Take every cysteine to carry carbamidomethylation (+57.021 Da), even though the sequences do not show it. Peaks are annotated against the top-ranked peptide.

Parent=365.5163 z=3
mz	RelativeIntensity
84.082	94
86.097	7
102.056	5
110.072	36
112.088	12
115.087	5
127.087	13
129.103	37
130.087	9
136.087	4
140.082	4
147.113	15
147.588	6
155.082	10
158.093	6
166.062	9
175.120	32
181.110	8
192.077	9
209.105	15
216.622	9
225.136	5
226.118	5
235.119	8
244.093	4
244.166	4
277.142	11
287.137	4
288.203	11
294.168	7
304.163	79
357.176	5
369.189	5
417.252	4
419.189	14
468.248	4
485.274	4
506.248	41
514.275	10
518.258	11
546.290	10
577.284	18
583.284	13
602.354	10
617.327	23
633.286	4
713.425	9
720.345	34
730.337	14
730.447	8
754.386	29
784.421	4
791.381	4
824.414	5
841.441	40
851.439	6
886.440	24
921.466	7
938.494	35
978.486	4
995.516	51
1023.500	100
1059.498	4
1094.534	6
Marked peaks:
175.120: y1 +R
304.163: y2 +E
419.189: y3 +D
518.258: y4 +V
633.286: y5 +D
730.337: y6 +P
886.440: y7 +R
1023.500: y8 +H
209.105: b2 +AH
577.284: b5 +RPD
791.381: b7 +VD
158.093: y1-17
287.137: y2-17
181.110: a2
1094.534: p
369.189: int RPD
506.248: int HRPD
102.056: immonium E
110.072: immonium H
112.088: immonium R-17
Sequence: AHRPDVDER
Chance of being right: 0.99
Modified residues: none; Chemical formula: C44H71N17O16; Calculated mass: 1093.5265 Da; Error: +0.5 ppm; Matched intensity: 42%; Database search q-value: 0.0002; Protein match: Trehalose-phosphate synthase (otsA, A0ABY3Z2D3); Position in protein: 269-277; Organism: Streptomyces rimosus; Neutral mass: 1093.527 Da; Residues whose order the peaks leave open: none

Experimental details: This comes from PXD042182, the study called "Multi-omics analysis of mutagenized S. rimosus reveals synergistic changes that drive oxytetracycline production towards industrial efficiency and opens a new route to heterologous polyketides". The sample originates from Streptomyces rimosus subsp. rimosus. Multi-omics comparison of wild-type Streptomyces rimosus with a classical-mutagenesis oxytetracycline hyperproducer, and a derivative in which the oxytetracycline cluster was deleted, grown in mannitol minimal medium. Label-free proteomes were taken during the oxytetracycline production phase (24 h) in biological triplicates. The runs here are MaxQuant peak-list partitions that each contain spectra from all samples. The sample: material: cells. The digestion used trypsin. The instrument in this experiment was Q Exactive HF. The software merged each recognised isotope cluster into one peak at charge 1.